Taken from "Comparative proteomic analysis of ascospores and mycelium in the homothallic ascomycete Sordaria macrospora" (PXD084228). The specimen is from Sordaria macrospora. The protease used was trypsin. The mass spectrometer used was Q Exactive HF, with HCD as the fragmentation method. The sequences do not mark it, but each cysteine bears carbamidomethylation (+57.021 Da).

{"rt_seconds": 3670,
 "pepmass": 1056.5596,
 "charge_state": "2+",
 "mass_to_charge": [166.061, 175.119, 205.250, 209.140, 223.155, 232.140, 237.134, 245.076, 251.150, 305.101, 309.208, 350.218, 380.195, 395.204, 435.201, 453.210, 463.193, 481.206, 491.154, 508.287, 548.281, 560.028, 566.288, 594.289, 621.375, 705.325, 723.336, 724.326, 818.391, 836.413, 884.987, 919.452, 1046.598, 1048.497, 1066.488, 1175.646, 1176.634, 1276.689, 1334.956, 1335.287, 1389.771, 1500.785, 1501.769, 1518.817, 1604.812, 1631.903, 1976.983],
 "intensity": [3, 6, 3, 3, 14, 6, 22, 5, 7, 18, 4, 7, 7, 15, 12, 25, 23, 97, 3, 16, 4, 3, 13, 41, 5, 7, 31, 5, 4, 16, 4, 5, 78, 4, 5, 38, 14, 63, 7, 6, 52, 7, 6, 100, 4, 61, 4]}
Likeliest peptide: EDVHIELTEPNTLLIYGR [very strong, 99%]
Modified residues: none | Backbone bonds with an ion: 13 of 17 | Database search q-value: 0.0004
Peak labels: y1 at 175.119, internal VH-CO at 209.140, internal HI-CO at 223.155, y2 at 232.140, internal VH at 237.134, b2 at 245.076, internal HI at 251.150, internal VHI at 350.218, internal HIE at 380.195, y3 at 395.204, a4 at 453.210, b4-H2O at 463.193, b4 at 481.206, y4 at 508.287, b5 at 594.289, y5 at 621.375, b6-H2O at 705.325, b6 at 723.336, b7 at 836.413, y15^2 at 884.987, b8-H2O at 919.452, y9 at 1046.598, b9-H2O at 1048.497, y10 at 1175.646, y11 at 1276.689, y12 at 1389.771, y13 at 1518.817, b14 at 1604.812, y14 at 1631.903